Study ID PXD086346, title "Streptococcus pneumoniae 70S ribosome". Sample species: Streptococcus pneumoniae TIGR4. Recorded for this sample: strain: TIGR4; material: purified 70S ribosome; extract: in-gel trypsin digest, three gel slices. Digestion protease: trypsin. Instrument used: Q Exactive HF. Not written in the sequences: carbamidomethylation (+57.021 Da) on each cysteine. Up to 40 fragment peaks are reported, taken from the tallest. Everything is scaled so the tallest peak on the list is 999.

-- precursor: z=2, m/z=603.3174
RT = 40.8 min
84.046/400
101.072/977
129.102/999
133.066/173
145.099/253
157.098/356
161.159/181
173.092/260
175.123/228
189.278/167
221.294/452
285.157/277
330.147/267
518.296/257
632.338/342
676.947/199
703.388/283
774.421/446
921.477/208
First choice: GVQFAANGSQVK
Estimated confidence: strong
Next best: none in contention
PTMs: none | Calculated monoisotopic mass: 1204.6200 Da | Error: +0.2 ppm | Matched intensity: 63% | Bonds covered: 5 of 11 | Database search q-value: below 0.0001 | Organism: Streptococcus pneumoniae | Stretches of unproven order: G1-V2, G8-K12
Ions assigned: {"y5": 518.296, "y6": 632.338, "y8": 774.421, "y9": 921.477, "b2": 157.098, "b3": 285.157, "a2": 129.102, "immonium Q-NH3": 84.046, "immonium Q": 101.072}